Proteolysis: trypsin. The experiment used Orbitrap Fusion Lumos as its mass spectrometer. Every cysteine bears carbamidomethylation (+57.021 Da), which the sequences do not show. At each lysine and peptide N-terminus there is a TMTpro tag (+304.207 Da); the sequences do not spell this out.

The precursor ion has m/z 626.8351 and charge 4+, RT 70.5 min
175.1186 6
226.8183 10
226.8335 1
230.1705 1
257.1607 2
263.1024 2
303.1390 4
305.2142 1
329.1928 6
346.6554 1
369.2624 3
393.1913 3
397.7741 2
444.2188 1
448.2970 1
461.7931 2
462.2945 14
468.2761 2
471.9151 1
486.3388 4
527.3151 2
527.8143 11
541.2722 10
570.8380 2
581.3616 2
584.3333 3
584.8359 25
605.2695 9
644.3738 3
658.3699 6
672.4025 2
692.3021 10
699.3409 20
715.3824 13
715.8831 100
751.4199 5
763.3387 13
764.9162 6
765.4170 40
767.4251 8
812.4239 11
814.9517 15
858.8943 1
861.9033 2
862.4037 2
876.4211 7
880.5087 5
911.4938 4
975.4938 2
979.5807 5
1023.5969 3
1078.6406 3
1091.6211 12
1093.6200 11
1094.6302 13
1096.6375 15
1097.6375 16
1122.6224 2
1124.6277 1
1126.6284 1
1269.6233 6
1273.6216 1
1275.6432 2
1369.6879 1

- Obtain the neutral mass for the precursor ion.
  2503.311 Da, obtained as 4 × (m/z − 1.00728).

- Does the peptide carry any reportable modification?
  Yes. To be listed: oxidation on M16.

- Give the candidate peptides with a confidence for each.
  1. KGEMNFDVVIASPDAM[+15.9949]R | 99%

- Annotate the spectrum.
  175.1186 is y1, 393.1913 is y3, 605.2695 is y5, 303.1390 is y5 2+, 692.3021 is y6, 346.6554 is y6 2+, 763.3387 is y7, 876.4211 is y8, 975.4938 is y9, 369.2624 is b1 2+, 397.7741 is b2 2+, 462.2945 is b3 2+, 527.8143 is b4 2+, 584.8359 is b5 2+, 658.3699 is b6 2+, 715.8831 is b7 2+, 765.4170 is b8 2+, 814.9517 is b9 2+, 329.1928 is y3-CH4SO, 444.2188 is y4-CH4SO, 541.2722 is y5-CH4SO, 699.3409 is y7-CH4SO, 812.4239 is y8-CH4SO, 911.4938 is y9-CH4SO, 263.1024 is internal FD, 305.2142 is tag ion
Further peaks fit a co-eluting peptide: YIGELVVR/2 at m/z 626.88, with 486.3388 is y4, 581.3616 is b2, 672.4025 is y6, 767.4251 is b4, 880.5087 is b5, 979.5807 is b6, 1078.6406 is b7